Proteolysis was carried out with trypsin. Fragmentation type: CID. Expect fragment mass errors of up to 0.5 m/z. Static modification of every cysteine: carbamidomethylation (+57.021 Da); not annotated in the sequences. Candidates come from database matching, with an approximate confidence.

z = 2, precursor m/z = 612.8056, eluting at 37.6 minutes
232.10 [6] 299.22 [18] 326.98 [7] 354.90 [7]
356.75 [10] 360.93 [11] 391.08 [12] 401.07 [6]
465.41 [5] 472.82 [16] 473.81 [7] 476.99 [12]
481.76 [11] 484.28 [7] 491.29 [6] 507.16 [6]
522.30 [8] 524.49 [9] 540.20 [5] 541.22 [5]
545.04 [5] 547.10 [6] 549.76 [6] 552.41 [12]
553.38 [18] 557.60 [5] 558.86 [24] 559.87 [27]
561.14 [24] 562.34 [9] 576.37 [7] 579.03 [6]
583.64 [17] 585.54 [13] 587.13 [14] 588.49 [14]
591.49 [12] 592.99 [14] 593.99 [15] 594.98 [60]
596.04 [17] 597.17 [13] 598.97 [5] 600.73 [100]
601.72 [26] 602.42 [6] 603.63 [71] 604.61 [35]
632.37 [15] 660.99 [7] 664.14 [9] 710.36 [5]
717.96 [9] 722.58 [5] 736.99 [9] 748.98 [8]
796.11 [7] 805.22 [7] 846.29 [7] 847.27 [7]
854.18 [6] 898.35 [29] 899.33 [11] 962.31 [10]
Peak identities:
* 232.10 = y2 +GR
* 360.93 = y3 +E
* 561.14 = y5 +SL
* 632.37 = y6 +A
* 962.31 = y9 +QMA
* 481.76 = y9^2
* 391.08 = b3 +YVQ
* 592.99 = b5 +MA
* 664.14 = b6 +A
* 846.29 = b8-H2O
* 522.30 = b4 or y10-H2O^2
* 603.63 = precursor-H2O^2
* 562.34 = y5 M+1
Proposed sequence: YVQMAASLEGR
Confidence in the match: confident, 99%
Precursor mass error: -0.2 ppm
Matched intensity: 23%
Backbone bonds with an ion: 6 of 10
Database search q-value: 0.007
Order taken from the database: Y1-V2, M4-A5, S7-L8, G10-R11